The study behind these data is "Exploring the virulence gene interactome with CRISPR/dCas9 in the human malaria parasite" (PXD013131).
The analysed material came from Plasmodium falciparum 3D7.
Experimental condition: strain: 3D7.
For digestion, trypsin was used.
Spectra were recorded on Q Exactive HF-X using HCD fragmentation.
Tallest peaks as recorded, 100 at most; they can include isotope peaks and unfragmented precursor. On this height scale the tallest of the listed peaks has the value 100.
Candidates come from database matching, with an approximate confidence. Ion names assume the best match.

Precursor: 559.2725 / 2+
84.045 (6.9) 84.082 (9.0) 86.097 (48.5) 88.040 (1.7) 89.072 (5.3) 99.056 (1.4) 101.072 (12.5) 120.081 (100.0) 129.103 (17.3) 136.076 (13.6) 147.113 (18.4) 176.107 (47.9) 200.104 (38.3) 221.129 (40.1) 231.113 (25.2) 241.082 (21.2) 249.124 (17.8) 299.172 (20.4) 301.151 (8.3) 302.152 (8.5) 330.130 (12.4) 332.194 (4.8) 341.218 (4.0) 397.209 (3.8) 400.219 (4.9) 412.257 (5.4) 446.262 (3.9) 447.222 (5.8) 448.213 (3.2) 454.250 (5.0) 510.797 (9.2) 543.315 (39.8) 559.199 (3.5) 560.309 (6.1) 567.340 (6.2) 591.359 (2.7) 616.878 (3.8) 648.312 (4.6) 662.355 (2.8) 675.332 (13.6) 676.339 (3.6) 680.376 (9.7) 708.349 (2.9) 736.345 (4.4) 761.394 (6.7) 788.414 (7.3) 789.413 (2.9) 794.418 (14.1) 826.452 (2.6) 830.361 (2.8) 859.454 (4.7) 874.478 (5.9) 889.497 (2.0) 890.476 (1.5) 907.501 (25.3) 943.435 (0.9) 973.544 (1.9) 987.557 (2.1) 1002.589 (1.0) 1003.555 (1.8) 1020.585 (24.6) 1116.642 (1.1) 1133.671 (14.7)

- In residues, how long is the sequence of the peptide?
  Number of residues: 10.

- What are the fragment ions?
  84.045 (imm. E-H2O), 84.082 (imm. K-NH3), 86.097 (imm. L/I), 88.040 (imm. D), 129.103 (y1-H2O), 147.113 (y1), 241.082 (b2-H2O), 330.130 (b3), 332.194 (y3), 447.222 (y4), 675.332 (y6), 676.339 (y6 isotope), 788.414 (y7), 789.413 (y7 isotope), 859.454 (y8)

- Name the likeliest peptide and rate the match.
  [Acetyl]-SEALDIDNAK - very strong, 99%